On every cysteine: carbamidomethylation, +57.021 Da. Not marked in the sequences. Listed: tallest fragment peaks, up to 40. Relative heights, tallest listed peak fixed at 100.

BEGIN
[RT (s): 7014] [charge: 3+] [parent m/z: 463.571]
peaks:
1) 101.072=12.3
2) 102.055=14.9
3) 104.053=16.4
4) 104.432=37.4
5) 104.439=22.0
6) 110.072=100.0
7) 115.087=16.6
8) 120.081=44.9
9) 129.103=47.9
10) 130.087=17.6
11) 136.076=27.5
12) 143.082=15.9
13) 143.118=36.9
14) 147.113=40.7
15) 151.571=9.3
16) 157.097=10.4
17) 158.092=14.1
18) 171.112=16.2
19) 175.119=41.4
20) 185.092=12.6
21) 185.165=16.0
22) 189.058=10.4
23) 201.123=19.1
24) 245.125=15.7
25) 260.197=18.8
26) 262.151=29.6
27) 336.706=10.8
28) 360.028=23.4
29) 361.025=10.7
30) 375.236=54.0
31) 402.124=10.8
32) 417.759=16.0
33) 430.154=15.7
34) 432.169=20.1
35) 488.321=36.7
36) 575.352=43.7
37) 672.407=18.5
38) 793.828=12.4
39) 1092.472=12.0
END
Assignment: MYHVGEPSILSR
Conf.: 99%
Mods: none
Molecular formula: C61H97N17O18S
Explained intensity: 56%
Backbone bonds with an ion: 7 of 11
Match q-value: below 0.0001
Observed mass: 1387.691 Da
Stretches of unproven order: M1-H3, V4-E6
Marked peaks: 102.055 imm(E) | 104.053 imm(M) | 110.072 imm(H) | 129.103 int(VG-CO) | 136.076 imm(Y) | 157.097 int(VG) | 158.092 y1-NH3 | 175.119 y1 | 185.092 int(PS) | 201.123 int(SI) | 245.125 y2-NH3 | 262.151 y2 | 336.706 y6++ | 375.236 y3 | 432.169 b3 | 488.321 y4 | 575.352 y5 | 672.407 y6

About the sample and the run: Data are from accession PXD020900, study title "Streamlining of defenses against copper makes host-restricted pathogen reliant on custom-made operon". The material is from Bordetella bronchiseptica. French press lysis; ultracentrifugation into soluble and insoluble fractions; short SDS-PAGE stacking, one gel slice per sample, in-gel trypsin digestion; nanoLC C18 500 mm, 170 min gradient; Q Exactive HCD top-15 DDA. Conditions of this sample: material: cells; medium: Stainer-Scholte medium. Protein cleavage by trypsin. Instrument for these spectra: Q Exactive.